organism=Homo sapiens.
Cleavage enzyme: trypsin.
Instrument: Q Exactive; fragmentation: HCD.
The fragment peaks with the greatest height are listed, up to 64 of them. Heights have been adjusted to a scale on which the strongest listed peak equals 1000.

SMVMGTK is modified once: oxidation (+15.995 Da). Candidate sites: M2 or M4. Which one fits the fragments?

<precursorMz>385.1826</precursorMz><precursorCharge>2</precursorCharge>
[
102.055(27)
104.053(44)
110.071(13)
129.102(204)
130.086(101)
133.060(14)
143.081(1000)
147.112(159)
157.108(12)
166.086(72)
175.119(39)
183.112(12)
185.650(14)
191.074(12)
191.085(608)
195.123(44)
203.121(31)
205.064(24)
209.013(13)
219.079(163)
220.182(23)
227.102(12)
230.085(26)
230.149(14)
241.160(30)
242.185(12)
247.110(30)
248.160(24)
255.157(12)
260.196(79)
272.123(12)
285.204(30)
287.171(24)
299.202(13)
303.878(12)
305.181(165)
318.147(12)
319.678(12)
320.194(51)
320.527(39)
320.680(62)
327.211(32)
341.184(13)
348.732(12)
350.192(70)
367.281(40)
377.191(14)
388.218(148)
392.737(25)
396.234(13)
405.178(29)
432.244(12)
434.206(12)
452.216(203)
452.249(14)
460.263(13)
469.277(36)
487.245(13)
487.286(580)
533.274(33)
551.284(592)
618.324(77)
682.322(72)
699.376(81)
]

The modified residue is M4: SMVM[+15.9949]GTK. Fits M4, not M2: b2 at 219.079, y4 at 452.216 and y5 at 551.284.

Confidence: very strong, 99%
Annotated peaks: y1 147.112, y2 248.160, y3 305.181, y4 452.216, y5 551.284, y6 682.322, b2 219.079, b3 318.147, y1-H2O 129.102, y1-NH3 130.086, y2-H2O 230.149, y3-H2O 287.171, y4-CH4SO 388.218, y4-H2O 434.206, y5-CH4SO 487.286, y5-H2O 533.274, y6-CH4SO 618.324, a2 191.085, int. M[+15.9949]G 205.064, int. VM[+15.9949] 247.110, int. VM[+15.9949]GT 405.178, immonium M 104.053